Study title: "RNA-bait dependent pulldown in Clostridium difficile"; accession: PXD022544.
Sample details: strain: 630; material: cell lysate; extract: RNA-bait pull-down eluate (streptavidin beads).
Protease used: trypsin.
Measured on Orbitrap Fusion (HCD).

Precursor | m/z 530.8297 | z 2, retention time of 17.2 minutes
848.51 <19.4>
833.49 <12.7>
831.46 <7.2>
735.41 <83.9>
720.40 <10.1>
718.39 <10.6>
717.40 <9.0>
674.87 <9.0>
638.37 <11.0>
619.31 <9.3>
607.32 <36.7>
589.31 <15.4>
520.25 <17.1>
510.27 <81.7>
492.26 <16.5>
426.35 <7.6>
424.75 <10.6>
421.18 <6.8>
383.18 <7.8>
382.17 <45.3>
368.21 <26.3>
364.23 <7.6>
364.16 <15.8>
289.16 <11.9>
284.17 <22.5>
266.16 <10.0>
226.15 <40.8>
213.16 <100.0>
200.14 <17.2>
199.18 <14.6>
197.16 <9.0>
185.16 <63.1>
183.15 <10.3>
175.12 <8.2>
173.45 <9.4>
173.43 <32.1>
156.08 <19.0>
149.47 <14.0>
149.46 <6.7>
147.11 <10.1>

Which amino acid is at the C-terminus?
Residue: lysine (K).

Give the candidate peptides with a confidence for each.
1) VLLPKPEHK [near certain, 99%]

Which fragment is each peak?
147.11 y1, 185.16 a2, 213.16 b2, 226.15 PK internal, 266.16 y2-H2O, 284.17 y2, 364.16 PEH internal, 368.21 y6^2, 424.75 y7^2, 492.26 y4-H2O, 510.27 y4, 589.31 PKPEH internal, 638.37 y5, 717.40 y6-H2O, 718.39 y6-NH3, 735.41 y6